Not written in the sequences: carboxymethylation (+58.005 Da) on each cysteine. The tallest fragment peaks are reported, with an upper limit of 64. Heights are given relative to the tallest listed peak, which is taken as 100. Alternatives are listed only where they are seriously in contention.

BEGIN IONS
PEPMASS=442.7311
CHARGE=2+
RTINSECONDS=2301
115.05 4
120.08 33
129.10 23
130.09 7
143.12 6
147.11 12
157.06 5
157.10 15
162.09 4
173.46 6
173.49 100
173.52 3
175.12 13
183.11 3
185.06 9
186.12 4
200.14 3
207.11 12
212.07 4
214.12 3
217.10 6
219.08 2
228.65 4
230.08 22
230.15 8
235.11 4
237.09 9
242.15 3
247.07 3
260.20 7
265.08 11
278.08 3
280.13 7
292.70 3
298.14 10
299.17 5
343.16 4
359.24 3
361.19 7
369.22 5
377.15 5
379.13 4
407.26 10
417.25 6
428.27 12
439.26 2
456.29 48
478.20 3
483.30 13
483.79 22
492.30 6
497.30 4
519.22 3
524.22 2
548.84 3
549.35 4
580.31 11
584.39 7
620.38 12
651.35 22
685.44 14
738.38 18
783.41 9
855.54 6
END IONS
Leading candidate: TM(+31.99)NVFLK
Certainty: 0.90
Alternative assignments: none
Modified residues: dioxidation on M2 | Molecular formula: C39H65N9O12S | Monoisotopic mass: 883.4473 Da | Mass error: +0.3 ppm | Backbone bonds with an ion: 6 of 6 | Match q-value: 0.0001 | Order not fixed by the main ion series: none
Peak labels:
immonium F 120.08
y1-H2O 129.10
y1-NH3 130.09
y1 147.11
a2 237.09
b2-H2O 247.07
y2 260.20
b2 265.08
b3 379.13
y3 407.26
b4 478.20
y5 620.38
y6 783.41

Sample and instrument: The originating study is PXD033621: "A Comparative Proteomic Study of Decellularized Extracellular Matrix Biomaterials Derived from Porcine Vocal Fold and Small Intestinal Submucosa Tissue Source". Sample species: Sus scrofa. The study compares the proteomes of decellularized extracellular matrix (dECM) biomaterials from two porcine tissue sources. Native vocal fold tissue, vocal fold dECM, and a commercial small intestinal submucosa dECM were each analysed in six runs. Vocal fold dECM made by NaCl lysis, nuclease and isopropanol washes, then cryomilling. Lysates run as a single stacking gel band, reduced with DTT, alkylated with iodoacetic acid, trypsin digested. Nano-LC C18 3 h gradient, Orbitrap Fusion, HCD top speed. Peptides were produced with trypsin as the protease. Measurements were performed with Orbitrap Fusion as the instrument.